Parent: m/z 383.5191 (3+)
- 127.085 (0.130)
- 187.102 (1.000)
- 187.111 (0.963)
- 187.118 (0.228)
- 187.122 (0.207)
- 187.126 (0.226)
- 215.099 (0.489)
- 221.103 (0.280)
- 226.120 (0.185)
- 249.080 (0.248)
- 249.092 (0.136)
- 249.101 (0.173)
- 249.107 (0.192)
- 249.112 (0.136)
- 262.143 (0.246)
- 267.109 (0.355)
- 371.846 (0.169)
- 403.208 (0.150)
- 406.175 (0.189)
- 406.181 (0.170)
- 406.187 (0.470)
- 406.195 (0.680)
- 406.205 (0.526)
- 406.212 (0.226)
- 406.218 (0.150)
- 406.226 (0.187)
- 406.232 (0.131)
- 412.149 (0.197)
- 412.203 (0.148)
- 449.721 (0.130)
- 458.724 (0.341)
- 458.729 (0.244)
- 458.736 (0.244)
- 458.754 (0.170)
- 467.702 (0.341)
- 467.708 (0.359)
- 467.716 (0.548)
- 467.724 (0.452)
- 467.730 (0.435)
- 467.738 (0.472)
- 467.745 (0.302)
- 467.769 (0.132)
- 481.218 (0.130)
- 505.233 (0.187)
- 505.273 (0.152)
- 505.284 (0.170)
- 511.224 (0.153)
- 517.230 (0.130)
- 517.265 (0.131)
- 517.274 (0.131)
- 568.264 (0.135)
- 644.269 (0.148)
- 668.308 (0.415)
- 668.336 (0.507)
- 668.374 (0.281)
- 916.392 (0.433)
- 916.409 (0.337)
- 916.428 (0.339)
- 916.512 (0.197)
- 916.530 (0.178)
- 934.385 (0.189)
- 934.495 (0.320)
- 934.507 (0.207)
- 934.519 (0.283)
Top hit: DVEHYVGSDK
Estimated probability: 0.99
Modifications: none; Molecular formula: C49H73N13O19; Share of listed intensity explained: 27%; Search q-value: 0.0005; Precursor neutral mass: 1147.535 Da; Residues the ladder does not order: G7-S8, D9-K10
Explained peaks:
* 187.11 = a2
* 406.20 = y4
* 467.72 = y8^2+
* 668.34 = y6
* 215.10 = b2
* 458.72 = y8-H2O^2+
* 916.41 = y8-H2O
* 262.14 = y2
* 505.27 = y5
* 403.21 = y7^2+
* 644.27 = b5
* 517.27 = y9^2+
* 481.22 = b4

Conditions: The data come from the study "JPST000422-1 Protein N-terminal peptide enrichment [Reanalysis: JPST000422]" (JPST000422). Development of CHAMP, a method enriching protein N-terminal peptides by TrypN digestion followed by strong cation exchange chromatography without chemical derivatization. These runs are gradient SCX fractions of TrypN-digested HEK293T cell lysate peptides, each analysed by nanoLC-MS/MS to map where N-terminal and internal peptides elute. HEK293T lysate in PTS buffer, TrypN digestion, SDB StageTip desalting; SCX HPLC (BioIEX) KCl gradient at pH 2.6, 1-min fractions; C18 nanoLC-MS/MS on Orbitrap Fusion Lumos, HCD top10. The proteins were cleaved with trypsin. Recorded on Orbitrap Fusion Lumos.